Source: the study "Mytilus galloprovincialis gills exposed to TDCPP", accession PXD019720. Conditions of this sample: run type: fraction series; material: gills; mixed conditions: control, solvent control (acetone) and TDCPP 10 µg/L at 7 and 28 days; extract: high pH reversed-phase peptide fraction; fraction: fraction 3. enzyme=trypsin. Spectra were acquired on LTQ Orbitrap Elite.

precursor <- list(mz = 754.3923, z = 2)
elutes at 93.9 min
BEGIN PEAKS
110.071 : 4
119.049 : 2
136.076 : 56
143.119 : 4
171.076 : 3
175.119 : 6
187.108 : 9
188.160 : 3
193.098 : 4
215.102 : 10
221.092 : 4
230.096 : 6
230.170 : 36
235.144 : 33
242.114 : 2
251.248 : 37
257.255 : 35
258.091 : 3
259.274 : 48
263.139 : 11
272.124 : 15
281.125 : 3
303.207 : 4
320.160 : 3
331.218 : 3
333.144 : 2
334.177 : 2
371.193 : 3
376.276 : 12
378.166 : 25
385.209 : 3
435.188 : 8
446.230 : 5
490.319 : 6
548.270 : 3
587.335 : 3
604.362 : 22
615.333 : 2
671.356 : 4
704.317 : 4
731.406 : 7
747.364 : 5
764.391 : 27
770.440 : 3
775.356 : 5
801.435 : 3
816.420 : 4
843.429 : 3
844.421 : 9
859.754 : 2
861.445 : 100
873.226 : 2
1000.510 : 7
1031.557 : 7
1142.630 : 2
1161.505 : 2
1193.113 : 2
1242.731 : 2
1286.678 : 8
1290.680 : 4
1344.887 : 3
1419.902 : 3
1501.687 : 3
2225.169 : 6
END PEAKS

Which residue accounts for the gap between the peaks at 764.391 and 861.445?
The difference is 97.054, which corresponds to proline (P), residue mass 97.053.

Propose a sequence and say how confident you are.
YVDVGIPC[+57.0215]NNK[+229.1629] [99%]

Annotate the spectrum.
- 136.076: imm(Y)
- 187.108: internal VD-CO
- 215.102: internal VD
- 230.096: internal PC[+57.0215]-CO
- 230.170: tag ion
- 235.144: a2+
- 258.091: internal PC[+57.0215]
- 263.139: b2+
- 272.124: internal DVG
- 371.193: internal VDVG
- 376.276: y1+
- 378.166: b3+
- 385.209: internal DVGI
- 490.319: y2+
- 587.335: y3-NH3+
- 604.362: y3+
- 747.364: y4-NH3+
- 764.391: y4+
- 844.421: y5-NH3+
- 861.445: y5+
- 1031.557: y7+